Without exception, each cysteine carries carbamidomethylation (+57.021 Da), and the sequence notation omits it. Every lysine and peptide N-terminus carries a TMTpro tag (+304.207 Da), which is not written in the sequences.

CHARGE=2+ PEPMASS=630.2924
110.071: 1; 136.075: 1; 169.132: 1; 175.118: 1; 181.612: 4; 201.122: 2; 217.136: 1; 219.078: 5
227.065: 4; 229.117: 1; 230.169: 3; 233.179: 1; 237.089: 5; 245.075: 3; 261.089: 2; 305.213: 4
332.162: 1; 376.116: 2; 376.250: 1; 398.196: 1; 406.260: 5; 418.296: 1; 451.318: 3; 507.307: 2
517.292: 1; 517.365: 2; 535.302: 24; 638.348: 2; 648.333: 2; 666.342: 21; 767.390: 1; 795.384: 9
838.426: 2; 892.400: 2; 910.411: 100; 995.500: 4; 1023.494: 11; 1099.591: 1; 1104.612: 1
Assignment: TEMEDLMS - 99%
Mass error: -3.4 ppm; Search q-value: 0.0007; Protein: Myosin-9 (MYH9, P35579); Position in protein: 1504-1511; Organism: Homo sapiens; Precursor neutral mass: 1258.570 Da; Termini: one end was not made by the enzyme
Matched peaks: 201.122: int(DL-CO), 219.078: y2-H2O, 227.065: int(ED-H2O), 229.117: int(DL), 237.089: y2, 245.075: int(ED), 261.089: int(EM), 305.213: cleaved tag, 332.162: y3-H2O, 376.116: int(MED), 406.260: b1, 507.307: a2, 517.292: b2-H2O, 535.302: b2, 638.348: a3, 648.333: b3-H2O, 666.342: b3, 767.390: a4, 795.384: b4, 892.400: b5-H2O, 910.411: b5, 995.500: a6, 1023.494: b6

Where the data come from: Organism: Homo sapiens. Sample details: material: Merkel cell carcinoma cells. Proteolytic enzyme: trypsin. Mass spectrometer Orbitrap Eclipse, fragmentation HCD.